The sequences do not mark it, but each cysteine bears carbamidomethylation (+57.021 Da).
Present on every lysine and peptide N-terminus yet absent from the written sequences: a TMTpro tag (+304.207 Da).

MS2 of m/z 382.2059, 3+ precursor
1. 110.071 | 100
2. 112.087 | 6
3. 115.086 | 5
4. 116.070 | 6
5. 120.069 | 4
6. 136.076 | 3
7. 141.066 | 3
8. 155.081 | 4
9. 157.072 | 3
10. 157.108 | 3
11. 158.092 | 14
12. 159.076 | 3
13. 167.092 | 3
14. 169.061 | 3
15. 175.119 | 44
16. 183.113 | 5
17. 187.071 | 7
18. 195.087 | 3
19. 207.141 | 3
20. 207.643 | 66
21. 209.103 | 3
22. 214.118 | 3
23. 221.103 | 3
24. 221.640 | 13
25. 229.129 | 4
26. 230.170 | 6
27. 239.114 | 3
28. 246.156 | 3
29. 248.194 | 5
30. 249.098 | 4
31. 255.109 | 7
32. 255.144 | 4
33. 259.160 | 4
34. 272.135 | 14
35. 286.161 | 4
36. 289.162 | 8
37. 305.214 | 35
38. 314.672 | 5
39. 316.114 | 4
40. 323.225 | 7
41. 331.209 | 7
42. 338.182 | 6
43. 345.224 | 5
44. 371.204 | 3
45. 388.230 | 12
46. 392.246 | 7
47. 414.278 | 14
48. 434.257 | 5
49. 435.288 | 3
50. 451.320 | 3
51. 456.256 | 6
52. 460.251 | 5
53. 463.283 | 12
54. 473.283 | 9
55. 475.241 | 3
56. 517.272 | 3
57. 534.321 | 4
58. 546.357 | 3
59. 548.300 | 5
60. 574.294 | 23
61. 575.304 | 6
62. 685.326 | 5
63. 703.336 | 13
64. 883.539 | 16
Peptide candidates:
1. HEGEVNR (secure)
Modified residues: only the fixed ones; Molecular formula: C41[13C]7H78N14[15N]2O16; Theoretical neutral mass: 1143.5957 Da; Mass error: +0.1 ppm; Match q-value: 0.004; Measured neutral mass: 1143.596 Da; Cleavage: one end was not made by the enzyme; Order taken from the database: none
Annotated peaks:
H immonium: 110.071
R-NH3 immonium: 112.087
y1-H2O: 157.108
y1-NH3: 158.092
int. EG-CO: 159.076
int. EG-H2O: 169.061
y1: 175.119
int. EG: 187.071
int. VN: 214.118
b1²⁺: 221.640
y2-NH3: 272.135
b2²⁺: 286.161
y2: 289.162
cleaved tag: 305.214
b3²⁺: 314.672
int. EGE: 316.114
y3-NH3: 371.204
y3: 388.230
a1: 414.278
y4: 517.272
y5: 574.294
y6-H2O: 685.326
y6: 703.336

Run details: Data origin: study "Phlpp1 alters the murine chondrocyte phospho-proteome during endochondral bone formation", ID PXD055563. Taxonomy: Mus musculus. Conditions of this sample: material: chondrocytes; extract: total protein (unenriched); fraction: 07. The protease used was trypsin. Acquisition instrument: Orbitrap Fusion Lumos.